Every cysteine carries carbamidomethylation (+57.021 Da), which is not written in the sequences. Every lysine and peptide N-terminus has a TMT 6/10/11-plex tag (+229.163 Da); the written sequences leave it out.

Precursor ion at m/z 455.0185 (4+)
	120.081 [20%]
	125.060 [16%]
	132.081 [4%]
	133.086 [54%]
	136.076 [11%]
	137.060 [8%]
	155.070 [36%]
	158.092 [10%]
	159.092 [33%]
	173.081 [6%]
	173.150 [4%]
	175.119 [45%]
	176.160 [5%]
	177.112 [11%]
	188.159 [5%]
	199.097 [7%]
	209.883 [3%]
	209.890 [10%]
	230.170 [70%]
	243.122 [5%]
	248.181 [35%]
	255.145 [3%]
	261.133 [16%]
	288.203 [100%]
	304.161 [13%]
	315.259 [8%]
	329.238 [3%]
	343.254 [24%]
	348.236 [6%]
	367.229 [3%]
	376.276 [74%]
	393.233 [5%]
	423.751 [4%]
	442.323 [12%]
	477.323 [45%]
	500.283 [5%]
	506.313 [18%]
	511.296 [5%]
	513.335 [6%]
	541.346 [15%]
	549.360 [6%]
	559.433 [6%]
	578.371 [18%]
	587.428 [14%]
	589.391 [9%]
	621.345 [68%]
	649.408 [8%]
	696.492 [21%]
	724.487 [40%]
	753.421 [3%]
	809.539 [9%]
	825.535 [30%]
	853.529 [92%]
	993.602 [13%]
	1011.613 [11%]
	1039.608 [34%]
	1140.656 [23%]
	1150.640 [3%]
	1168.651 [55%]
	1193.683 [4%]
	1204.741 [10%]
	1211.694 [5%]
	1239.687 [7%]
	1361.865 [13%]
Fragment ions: 159.09 Imm-W; 230.17 tag ion; 376.28 y1+; 477.32 y2+; 559.43 a1+; 578.37 y3+; 587.43 b1+; 649.41 y4+; 696.49 a2+; 724.49 b2+; 825.54 a3+; 853.53 b3+; 1011.61 a4+; 1039.61 b4+; 1140.66 a5+; 1150.64 b5-H2O+; 1168.65 b5+; 1211.69 a6+; 1239.69 b6+
Proposed peptide: KHEWEATTK
How sure: 99%
Chemical formula: C74[13C]12H136N17[15N]3O22 | Calculated mass: 1816.0452 Da | Share of listed intensity explained: 47%

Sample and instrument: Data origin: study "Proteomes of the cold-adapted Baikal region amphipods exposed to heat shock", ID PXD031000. Digestion was done with trypsin. Note that the instrument was Q Exactive. The software merged each recognised isotope cluster into one peak at charge 1.